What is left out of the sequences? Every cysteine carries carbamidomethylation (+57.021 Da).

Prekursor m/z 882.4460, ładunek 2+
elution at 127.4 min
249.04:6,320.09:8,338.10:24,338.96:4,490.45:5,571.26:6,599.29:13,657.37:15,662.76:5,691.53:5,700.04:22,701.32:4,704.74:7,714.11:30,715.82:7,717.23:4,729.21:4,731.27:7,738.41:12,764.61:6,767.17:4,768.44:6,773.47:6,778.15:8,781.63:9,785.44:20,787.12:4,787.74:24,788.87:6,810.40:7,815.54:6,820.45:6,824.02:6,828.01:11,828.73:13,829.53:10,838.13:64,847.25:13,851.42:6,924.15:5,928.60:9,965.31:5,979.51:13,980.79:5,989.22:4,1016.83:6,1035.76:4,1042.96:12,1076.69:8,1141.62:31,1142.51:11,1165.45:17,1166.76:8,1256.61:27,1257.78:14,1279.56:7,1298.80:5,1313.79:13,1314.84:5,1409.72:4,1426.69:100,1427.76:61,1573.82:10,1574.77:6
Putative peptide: DELQIWKEVDGIFTA
Estimated probability: 99%
Theoretical neutral mass: 1762.8778 Da
Mass error: -0.2 ppm
Bonds covered: 9 of 14
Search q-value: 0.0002
Protein: Aspartokinase (hom3, O60163)
Species: Schizosaccharomyces pombe
Order not fixed by the main ion series: D1-I5, E8-V9
Ion assignments: y(3)-H2O 320.09; y(3) 338.10; b(5) 599.29; b(11)++ 657.37; b(12)++ 714.11; b(6)-NH3 768.44; b(6) 785.44; b(14)++ 838.13; y(8) 851.42; y(9) 979.51; b(9) 1141.62; b(9) M+1 1142.51; y(10) 1165.45; b(10) 1256.61; b(10) M+1 1257.78; b(11) 1313.79; b(11) M+1 1314.84; b(12)-NH3 1409.72; b(12) 1426.69; b(12) M+1 1427.76; b(13) 1573.82; b(13) M+1 1574.77

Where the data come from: organism=Schizosaccharomyces pombe OY26. Experimental condition: strain: oy26; material: whole cell lysate; extract: in-gel digest with AspN. Enzymatic digestion was performed using Asp-N. Spectra from LTQ Orbitrap Elite, fragmentation method CID. The fragment scans are low resolution (about ±0.5 m/z).